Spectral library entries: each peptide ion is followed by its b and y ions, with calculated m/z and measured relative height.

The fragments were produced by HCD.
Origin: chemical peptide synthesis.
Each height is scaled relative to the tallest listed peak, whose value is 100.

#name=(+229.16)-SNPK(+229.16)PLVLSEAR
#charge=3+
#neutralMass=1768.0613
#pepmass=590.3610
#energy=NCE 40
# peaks
175.1190 51 (y1); 246.1561 100 (y2); 317.2022 28 (b1)
375.1987 3 (y3); 431.2452 50 (b2); 443.2816 74 (b4(2+))
462.2307 8 (y4); 491.8079 3 (b5(2+)); 528.2979 5 (b3)
548.3500 53 (b6(2+)); 575.3148 14 (y5); 597.8842 45 (b7(2+))
621.3926 4 (y9(2+)); 654.4262 25 (b8(2+)); 669.9189 42 (y10(2+))
674.3832 14 (y6); 697.9422 20 (b9(2+)); 726.9404 12 (y11(2+))
762.4635 21 (b10(2+)); 787.4672 8 (y7); 797.9821 12 (b11(2+))
884.5200 90 (y8); 1095.6926 1 (b6); 1338.8307 4 (y10)
END

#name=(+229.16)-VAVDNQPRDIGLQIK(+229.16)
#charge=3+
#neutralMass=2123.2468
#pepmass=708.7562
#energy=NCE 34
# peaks
329.2386 26 (b1); 376.2757 31 (y1); 400.2757 14 (b2)
489.3598 17 (y2); 499.3441 12 (b3); 555.3169 6 (b8(2+))
612.8303 19 (b9(2+)); 614.3711 69 (b4); 617.4184 12 (y3)
634.8980 14 (y9(2+)); 669.3724 3 (b10(2+)); 697.8831 3 (b11(2+))
698.9273 3 (y10(2+)); 728.4140 8 (b5); 730.5024 4 (y4)
754.4252 4 (b12(2+)); 755.9488 100 (y11(2+)); 787.5239 15 (y5)
813.4623 7 (y12(2+)); 818.4544 13 (b13(2+)); 856.4726 16 (b6)
862.9965 6 (y13(2+)); 874.9965 6 (b14(2+)); 898.5150 25 (y14(2+))
900.6080 8 (y6); 1015.6349 4 (y7)
END

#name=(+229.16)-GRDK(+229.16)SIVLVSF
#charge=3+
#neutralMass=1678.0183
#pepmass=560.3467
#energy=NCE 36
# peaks
166.0863 29 (y1); 253.1183 26 (y2); 279.6635 1 (b3(2+))
443.2928 55 (b2); 458.2924 1 (b4(2+)); 501.8085 3 (b5(2+))
558.3505 30 (b6(2+)); 607.8847 87 (b7(2+)); 664.4268 100 (b8(2+))
713.9609 21 (b9(2+)); 757.4769 6 (b10(2+)); 1115.6937 1 (b6)
1214.7621 2 (b7); 1327.8462 2 (b8)
END

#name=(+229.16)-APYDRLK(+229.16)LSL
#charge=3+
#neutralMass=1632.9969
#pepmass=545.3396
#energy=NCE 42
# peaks
132.1019 8 (y1); 219.1339 15 (y2); 301.2073 100 (b1)
332.2180 1 (y3); 398.2601 8 (b2); 416.7294 14 (b5(2+))
479.8342 57 (y6(2+)); 561.3234 28 (b3); 618.8793 3 (y8(2+))
651.9003 4 (b7(2+)); 667.4057 51 (y9(2+)); 676.3503 46 (b4)
689.4759 20 (y4); 802.5599 15 (y5); 945.5355 7 (b6)
1333.8041 3 (y9)
END

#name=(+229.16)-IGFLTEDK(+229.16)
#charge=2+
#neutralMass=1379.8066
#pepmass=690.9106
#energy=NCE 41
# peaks
343.2543 49 (b1); 376.2757 100 (y1); 400.2757 47 (b2)
491.3027 23 (y2); 547.3442 56 (b3); 620.3453 15 (y3)
660.4282 25 (b4); 721.3929 26 (y4); 761.4759 10 (b5)
834.4770 11 (y5); 890.5185 9 (b6); 981.5454 5 (y6)
1005.5454 15 (b7); 1038.5669 21 (y7)
END

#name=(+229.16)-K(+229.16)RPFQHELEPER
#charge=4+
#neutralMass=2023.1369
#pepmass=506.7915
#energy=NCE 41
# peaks
175.1190 77 (y1); 201.1108 5 (y3(2+)); 294.2177 1 (b1(2+))
304.1616 6 (y2); 329.8883 2 (b4(3+)); 372.2682 4 (b2(2+))
372.5745 21 (b5(3+)); 401.2143 100 (y3); 418.2608 33 (b6(3+))
420.7946 2 (b3(2+)); 461.2750 51 (b7(3+)); 494.3288 25 (b4(2+))
498.9697 9 (b8(3+)); 530.2569 25 (y4); 541.9839 3 (b9(3+))
558.3581 65 (b5(2+)); 587.4281 2 (b1); 617.3490 3 (b11(3+))
626.8876 28 (b6(2+)); 643.3409 56 (y5); 691.4089 21 (b7(2+))
719.3653 3 (y11(2+)); 747.9509 3 (b8(2+)); 772.3835 28 (y6)
812.4722 4 (b9(2+)); 909.4424 8 (y7); 1115.7090 2 (b5)
1281.6222 3 (y10)
END

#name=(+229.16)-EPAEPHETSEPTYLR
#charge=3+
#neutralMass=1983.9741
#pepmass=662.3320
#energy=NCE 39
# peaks
175.1190 18 (y1); 288.2030 2 (y2); 325.1870 1 (y5(2+))
359.2128 36 (b1); 445.7321 23 (b6(2+)); 451.2664 3 (y3)
456.2656 7 (b2); 510.2534 11 (b7(2+)); 527.3027 29 (b3)
552.3140 1 (y4); 560.7772 4 (b8(2+)); 604.2933 2 (b9(2+))
616.7990 8 (y10(2+)); 649.3668 35 (y5); 656.3453 100 (b4)
665.3253 5 (y11(2+)); 668.8146 2 (b10(2+)); 753.3980 14 (b5)
778.4094 4 (y6); 813.8915 2 (y14(2+)); 865.4414 11 (y7)
890.4570 1 (b6); 966.4891 25 (y8); 1095.5317 19 (y9)
1232.5906 4 (y10); 1329.6433 2 (y11)
END

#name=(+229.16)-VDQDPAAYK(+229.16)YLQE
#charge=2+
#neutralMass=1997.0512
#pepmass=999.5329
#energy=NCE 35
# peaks
276.1190 2 (y2); 329.2386 19 (b1); 444.2656 47 (b2)
572.3242 11 (b3); 687.3511 100 (b4); 723.9033 29 (b9(2+))
784.4039 2 (b5); 805.4349 27 (b10(2+)); 855.4410 8 (b6)
861.9770 20 (b11(2+)); 909.5243 12 (y5); 926.0063 15 (b12(2+))
926.4781 19 (b7); 1072.5876 9 (y6); 1089.5414 7 (b8)
1143.6248 7 (y7); 1214.6619 2 (y8); 1311.7146 41 (y9)
1426.7416 4 (y10); 1554.8002 5 (y11); 1669.8270 4 (y12)
END

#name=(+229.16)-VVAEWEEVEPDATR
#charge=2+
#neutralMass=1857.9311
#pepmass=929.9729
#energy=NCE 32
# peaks
175.1190 26 (y1); 276.1666 5 (y2); 329.2386 85 (b1)
347.2037 100 (y3); 428.3070 58 (b2); 462.2307 2 (y4)
499.3441 35 (b3); 559.2834 85 (y5); 628.3867 60 (b4)
688.3260 11 (y6); 787.3945 21 (y7); 814.4661 20 (b5)
916.4371 22 (y8); 943.5087 27 (b6); 1045.4796 18 (y9)
1072.5513 35 (b7); 1171.6196 23 (b8); 1231.5590 32 (y10)
1300.6622 42 (b9); 1360.6016 17 (y11); 1431.6387 36 (y12)
1512.7419 16 (b11); 1530.7070 41 (y13); 1583.7791 1 (b12)
1684.8268 4 (b13)
END

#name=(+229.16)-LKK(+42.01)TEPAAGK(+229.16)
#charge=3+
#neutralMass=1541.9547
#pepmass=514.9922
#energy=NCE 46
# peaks
321.2310 18 (b3(2+)); 336.7157 4 (y5(2+)); 371.7549 3 (b4(2+))
376.2757 52 (y1); 433.2972 85 (y2); 471.3492 61 (b2)
504.3343 100 (y3); 575.3714 61 (y4); 641.4548 14 (b3)
672.4242 59 (y5); 742.5024 8 (b4); 801.4668 3 (y6)
871.5450 5 (b5)
END

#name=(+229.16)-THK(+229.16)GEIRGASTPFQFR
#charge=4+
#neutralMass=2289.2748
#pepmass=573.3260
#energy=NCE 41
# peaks
175.1190 100 (y1); 275.8498 2 (b3(3+)); 294.8569 5 (b4(3+))
322.1874 11 (y2); 331.2179 15 (b1); 337.8711 18 (b5(3+))
347.6872 12 (y5(2+)); 413.2710 9 (b3(2+)); 427.5995 7 (b7(3+))
441.7817 6 (b4(2+)); 450.2459 14 (y3); 468.2768 10 (b2)
470.2857 4 (b9(3+)); 499.2964 9 (b10(3+)); 506.3030 55 (b5(2+))
532.9789 26 (b11(3+)); 565.3298 9 (b12(3+)); 583.8069 3 (y10(2+))
597.3143 24 (y4); 608.3423 3 (y14(3+)); 614.3527 9 (b13(3+))
640.3489 42 (y11(2+)); 654.0287 8 (y15(3+)); 657.0388 3 (b14(3+))
694.3671 48 (y5); 733.3810 7 (y13(2+)); 795.4148 7 (y6)
798.9647 3 (b11(2+)); 882.4468 6 (y7); 953.4839 6 (y8)
1010.5054 15 (y9)
END

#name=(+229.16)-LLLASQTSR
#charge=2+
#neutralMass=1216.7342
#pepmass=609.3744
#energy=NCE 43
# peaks
175.1190 67 (y1); 246.1323 1 (y4(2+)); 262.1510 18 (y2)
343.2543 100 (b1); 363.1987 9 (y3); 456.3383 91 (b2)
491.2572 7 (y4); 569.4224 75 (b3); 578.2892 12 (y5)
640.4595 53 (b4); 649.3264 22 (y6); 727.4915 20 (b5)
762.4105 25 (y7); 855.5501 7 (b6); 875.4945 32 (y8)
956.5978 2 (b7)
END

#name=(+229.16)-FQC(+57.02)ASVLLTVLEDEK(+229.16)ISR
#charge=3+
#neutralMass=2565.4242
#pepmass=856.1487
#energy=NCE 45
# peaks
175.1190 26 (y1); 262.1510 9 (y2); 366.7501 4 (y4(2+))
375.2350 7 (y3); 377.2386 40 (b1); 431.2714 11 (y5(2+))
488.7849 3 (y6(2+)); 505.2972 49 (b2); 609.8482 2 (y8(2+))
665.3278 40 (b3); 709.9062 1 (y10(2+)); 732.4929 10 (y4)
736.3650 44 (b4); 823.3970 100 (b5); 861.5355 33 (y5)
922.4654 56 (b6); 976.5625 11 (y6); 1035.5494 29 (b7)
1105.6051 11 (y7); 1148.6335 6 (b8); 1218.6891 16 (y8)
1249.6812 2 (b9); 1317.7576 8 (y9); 1418.8052 9 (y10)
1531.8893 5 (y11); 1644.9734 3 (y12)
END